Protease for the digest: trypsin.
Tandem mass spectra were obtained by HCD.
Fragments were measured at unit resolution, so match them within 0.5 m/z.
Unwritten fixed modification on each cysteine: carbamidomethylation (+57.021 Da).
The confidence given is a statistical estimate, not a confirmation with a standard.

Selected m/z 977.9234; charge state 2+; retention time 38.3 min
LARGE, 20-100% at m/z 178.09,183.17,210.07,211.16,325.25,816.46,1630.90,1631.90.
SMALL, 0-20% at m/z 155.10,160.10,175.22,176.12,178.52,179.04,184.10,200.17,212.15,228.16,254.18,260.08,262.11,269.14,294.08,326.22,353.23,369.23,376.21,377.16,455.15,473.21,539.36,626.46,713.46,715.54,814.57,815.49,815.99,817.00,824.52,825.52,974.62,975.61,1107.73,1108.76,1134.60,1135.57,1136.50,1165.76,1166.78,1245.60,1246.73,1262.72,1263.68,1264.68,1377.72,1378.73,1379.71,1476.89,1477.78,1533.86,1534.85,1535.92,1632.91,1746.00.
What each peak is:
175.22: y1+
376.21: y3+
539.36: y4+
626.46: y5+
713.46: y6+
814.57: y7+
974.62: y8+
1134.60: y9+
1262.72: y10+
1377.72: y11+
1476.89: y12+
1533.86: y13+
1630.90: y14+
815.99: y14++
211.16: b2+
325.25: b3+
1245.60: y10-NH3+
183.17: a2+
815.49: y7+ 13C
975.61: y8+ 13C
1135.57: y9+ 13C
1246.73: y10-NH3+ 13C
1263.68: y10+ 13C
1378.73: y11+ 13C
1477.78: y12+ 13C
1534.85: y13+ 13C
1631.90: y14+ 13C
Candidates:
1) PINPGVDQCCTSSYSNR - 0.99
Mods: only the fixed ones; Monoisotopic mass: 1953.8309 Da; Error: +0.7 ppm; Explained intensity: 50%; Backbone bonds with an ion: 14 of 16; Cleavage: one end was not made by the enzyme; Residues whose order the peaks leave open: P1-I2, S15-N16